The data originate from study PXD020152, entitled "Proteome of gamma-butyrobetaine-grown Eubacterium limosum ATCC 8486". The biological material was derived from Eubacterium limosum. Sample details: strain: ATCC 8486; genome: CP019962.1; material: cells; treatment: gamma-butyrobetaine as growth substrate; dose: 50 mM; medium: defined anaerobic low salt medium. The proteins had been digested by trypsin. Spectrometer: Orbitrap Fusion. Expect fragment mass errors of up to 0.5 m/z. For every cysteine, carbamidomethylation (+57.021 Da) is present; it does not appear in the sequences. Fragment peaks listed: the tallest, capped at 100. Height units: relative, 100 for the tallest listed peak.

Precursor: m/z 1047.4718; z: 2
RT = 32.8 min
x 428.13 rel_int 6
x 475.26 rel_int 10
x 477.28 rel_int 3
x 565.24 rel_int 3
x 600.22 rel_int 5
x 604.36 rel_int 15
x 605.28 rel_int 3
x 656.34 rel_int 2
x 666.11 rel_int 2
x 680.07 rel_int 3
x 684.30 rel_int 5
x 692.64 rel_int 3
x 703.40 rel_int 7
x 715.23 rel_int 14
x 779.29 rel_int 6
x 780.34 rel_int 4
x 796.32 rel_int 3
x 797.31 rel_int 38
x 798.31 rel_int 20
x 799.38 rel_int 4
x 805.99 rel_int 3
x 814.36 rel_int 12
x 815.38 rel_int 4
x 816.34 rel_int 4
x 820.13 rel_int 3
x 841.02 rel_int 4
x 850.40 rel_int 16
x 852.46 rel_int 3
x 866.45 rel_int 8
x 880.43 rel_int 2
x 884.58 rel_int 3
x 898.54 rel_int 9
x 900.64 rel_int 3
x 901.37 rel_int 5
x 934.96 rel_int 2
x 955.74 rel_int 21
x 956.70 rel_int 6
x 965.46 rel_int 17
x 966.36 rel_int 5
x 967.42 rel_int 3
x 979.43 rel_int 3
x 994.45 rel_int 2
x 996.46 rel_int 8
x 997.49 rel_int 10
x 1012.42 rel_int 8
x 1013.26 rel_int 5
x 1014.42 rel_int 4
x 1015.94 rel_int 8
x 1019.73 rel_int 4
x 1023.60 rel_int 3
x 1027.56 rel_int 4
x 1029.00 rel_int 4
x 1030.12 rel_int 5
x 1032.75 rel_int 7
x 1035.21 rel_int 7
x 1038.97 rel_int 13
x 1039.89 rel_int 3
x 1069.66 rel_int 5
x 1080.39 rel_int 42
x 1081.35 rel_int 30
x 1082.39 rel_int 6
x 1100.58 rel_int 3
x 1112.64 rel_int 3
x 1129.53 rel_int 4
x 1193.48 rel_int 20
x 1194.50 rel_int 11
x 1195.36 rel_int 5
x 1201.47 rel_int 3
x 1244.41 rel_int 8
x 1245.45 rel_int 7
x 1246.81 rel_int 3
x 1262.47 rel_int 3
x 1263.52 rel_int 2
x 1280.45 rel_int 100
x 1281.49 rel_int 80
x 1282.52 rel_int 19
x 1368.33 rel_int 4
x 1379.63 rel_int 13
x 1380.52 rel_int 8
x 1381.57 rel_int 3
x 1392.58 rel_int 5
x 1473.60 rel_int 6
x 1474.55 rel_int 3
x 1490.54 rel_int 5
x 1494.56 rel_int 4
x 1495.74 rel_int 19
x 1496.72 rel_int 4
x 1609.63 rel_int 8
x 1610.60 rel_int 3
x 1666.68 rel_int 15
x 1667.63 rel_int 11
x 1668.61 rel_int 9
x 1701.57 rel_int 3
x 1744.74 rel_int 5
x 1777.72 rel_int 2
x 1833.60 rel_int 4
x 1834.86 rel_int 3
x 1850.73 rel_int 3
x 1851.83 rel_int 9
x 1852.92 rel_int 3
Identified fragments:
mz,ion
475.26,y4
604.36,y5 +E
703.40,y6 +V
850.40,y7 +F
965.46,y8 +D
1080.39,y9 +D
1193.48,y10 +I
1280.45,y11 +S
1379.63,y12 +V
1494.56,y13 +D
1609.63,y14 +D
1666.68,y15 +G
898.54,y16 2+ +E
955.74,y17 2+ +N
428.13,b4
600.22,b6 +GD
715.23,b7 +D
814.36,b8 +V
901.37,b9 +S
1014.42,b10 +I
1129.53,b11 +D
1244.41,b12 +D
1850.73,b17
1262.47,y11-H2O
1777.72,y16-H2O
796.32,b8-H2O
797.31,b8-NH3
996.46,b10-H2O
997.49,b10-NH3
1473.60,b14-NH3
605.28,y5 iso1
798.31,b8-NH3 iso1
815.38,b8 iso1
966.36,y8 iso1
1081.35,y9 iso1
1194.50,y10 iso1
1245.45,b12 iso1
1281.49,y11 iso1
1380.52,y12 iso1
1474.55,b14-NH3 iso1
1610.60,y14 iso1
1667.63,y15 iso1
Suggested sequence: LANEGDDVSIDDFVECAPK (prob. 99%)
Modified residues: only the fixed ones
Molecular formula: C88H136N22O35S
Calculated monoisotopic mass: 2092.9259 Da
Neutral mass: 2092.929 Da